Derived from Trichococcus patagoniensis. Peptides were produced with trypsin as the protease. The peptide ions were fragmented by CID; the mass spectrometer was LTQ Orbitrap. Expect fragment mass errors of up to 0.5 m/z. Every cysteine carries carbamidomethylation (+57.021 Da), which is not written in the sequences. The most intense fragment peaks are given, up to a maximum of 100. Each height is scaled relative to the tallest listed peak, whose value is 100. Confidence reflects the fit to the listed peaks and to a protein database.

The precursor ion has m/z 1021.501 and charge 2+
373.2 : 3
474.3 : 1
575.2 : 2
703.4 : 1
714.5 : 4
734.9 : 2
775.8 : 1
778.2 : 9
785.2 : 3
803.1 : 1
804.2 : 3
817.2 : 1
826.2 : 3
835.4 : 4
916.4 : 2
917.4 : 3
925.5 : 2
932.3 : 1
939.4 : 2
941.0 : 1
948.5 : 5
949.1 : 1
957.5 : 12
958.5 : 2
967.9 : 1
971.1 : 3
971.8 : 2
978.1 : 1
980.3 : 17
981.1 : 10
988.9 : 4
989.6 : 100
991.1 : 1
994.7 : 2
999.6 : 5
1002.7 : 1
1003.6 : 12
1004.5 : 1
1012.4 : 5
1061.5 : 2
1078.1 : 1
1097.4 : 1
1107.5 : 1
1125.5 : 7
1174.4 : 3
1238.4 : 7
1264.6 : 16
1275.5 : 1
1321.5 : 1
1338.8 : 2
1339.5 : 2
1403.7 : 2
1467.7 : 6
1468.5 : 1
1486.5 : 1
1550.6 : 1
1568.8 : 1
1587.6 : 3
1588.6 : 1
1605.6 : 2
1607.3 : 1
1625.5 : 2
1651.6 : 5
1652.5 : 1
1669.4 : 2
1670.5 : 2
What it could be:
1. RNM(+15.99)TGSDFAEITKTTPEK	very high
Explained intensity: 24%
Backbone bonds with an ion: 7 of 17
Neutral mass: 2040.987 Da
Marked peaks: [(373.2, "y3 +PEK"), (917.4, "y8"), (1264.6, "y11 +FAE"), (778.2, "b7"), (925.5, "b8 +F"), (1125.5, "b10 +AE"), (1238.4, "b11 +I"), (1467.7, "b13 +TK"), (835.4, "b15 2+ +TT"), (948.5, "b17 2+ +PE"), (1651.6, "b15-H2O"), (1012.4, "precursor-H2O 2+"), (1468.5, "b13 isotope"), (1652.5, "b15-H2O isotope")]